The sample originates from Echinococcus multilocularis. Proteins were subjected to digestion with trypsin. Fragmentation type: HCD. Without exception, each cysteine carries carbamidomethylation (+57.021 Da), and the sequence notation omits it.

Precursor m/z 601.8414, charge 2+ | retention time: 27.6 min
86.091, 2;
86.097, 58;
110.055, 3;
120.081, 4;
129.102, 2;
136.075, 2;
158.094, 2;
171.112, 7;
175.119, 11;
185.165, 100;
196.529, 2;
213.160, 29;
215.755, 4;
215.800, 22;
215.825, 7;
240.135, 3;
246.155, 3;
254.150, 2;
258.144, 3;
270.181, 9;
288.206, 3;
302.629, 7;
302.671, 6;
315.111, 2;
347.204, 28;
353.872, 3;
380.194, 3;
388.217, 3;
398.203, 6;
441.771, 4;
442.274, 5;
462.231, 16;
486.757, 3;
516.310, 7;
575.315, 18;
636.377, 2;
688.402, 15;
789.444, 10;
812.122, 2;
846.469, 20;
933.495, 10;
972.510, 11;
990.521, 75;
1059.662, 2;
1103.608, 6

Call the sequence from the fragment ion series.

Precursor record: m/z 601.8414 | charge 2+ | neutral mass 1201.668 Da.

Here is the y series, read from the C-terminus and starting from water plus a proton (19.018):
y1 175.119: +156.101 = R
y2 246.155: +71.036 = A
y3 347.204: +101.049 = T
y4 462.231: +115.027 = D
y5 575.315: +113.084 = L/I
y6 688.402: +113.087 = L/I
y7 789.444: +101.042 = T
y8 846.469: +57.025 = G
y9 933.495: +87.026 = S
y10 990.521: +57.026 = G
y11 1103.608: +113.087 = L/I
MH+ exceeds the last y ion by 99.07, corresponding to V

b series, reading in from the N-terminus, initial value a proton (1.007):
b2 213.160: +212.153 = a gap that could be L/I + V
b3 270.181: +57.021 = G

Peptide matched to the spectrum: VLGSGTLIDTAR, computed mass 1201.667 Da. The steps do not tell L from I, so the letters chosen there are not shown by the ladders.

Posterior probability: 99%
Peaks accounted for: 185.165 is a(2), 990.521 is y(10), 86.097 is immonium L/I, 213.160 is b(2), 347.204 is y(3), 846.469 is y(8), 575.315 is y(5), 462.231 is y(4), 688.402 is y(6), 972.510 is y(10)-H2O, 175.119 is y(1), 789.444 is y(7), 933.495 is y(9), 270.181 is b(3), 171.112 is LG internal, 1103.608 is y(11), 258.144 is LGS internal, 246.155 is y(2), 240.135 is LGS-H2O internal, 486.757 is y(10)-H2O++, 158.094 is y(1)-NH3